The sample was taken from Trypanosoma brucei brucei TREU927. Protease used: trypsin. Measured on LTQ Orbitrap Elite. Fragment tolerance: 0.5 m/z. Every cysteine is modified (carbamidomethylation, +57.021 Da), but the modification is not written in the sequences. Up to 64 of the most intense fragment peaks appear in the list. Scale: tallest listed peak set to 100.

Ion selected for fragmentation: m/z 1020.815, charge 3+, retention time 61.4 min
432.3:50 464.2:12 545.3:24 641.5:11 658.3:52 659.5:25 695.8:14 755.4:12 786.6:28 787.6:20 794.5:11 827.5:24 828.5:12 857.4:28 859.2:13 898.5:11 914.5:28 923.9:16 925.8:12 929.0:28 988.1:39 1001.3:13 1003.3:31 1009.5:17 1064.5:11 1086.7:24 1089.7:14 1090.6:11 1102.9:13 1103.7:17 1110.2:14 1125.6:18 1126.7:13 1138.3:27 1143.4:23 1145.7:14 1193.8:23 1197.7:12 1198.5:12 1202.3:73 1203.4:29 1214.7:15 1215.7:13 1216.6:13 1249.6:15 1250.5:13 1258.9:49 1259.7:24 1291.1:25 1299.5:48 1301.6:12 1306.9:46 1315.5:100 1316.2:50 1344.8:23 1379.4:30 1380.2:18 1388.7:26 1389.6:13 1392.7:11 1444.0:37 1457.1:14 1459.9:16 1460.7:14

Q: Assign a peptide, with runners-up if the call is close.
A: NYWPSRDAVEGIAQEEENDAQLLQER
Match probability: 0.99

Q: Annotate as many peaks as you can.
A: 1315.5: b23^2, 1202.3: b21^2, 658.3: y5, 432.3: y3, 1258.9: b22^2, 1299.5: y23^2, 988.1: b17^2, 1444.0: b25^2, 1379.4: b24^2, 857.4: y7, 786.6: y6, 914.5: b16-H2O^2, 1138.3: b20^2, 1388.7: b12, 659.5: y5 13C, 545.3: y4, 1086.7: y9, 1344.8: y11, 1459.9: b13, 923.9: b16^2, 1249.6: b22-H2O^2, 1089.7: b9, 859.2: b15^2, 1102.9: b19^2, 1389.6: b12 13C, 464.2: b3, 1197.7: y10-H2O, 794.5: b14^2, 1090.6: b9 13C

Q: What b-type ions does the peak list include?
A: b3, b9, b12, b13, b14, b15, b16, b17, b19, b20, b21, b22, b23, b24 and b25.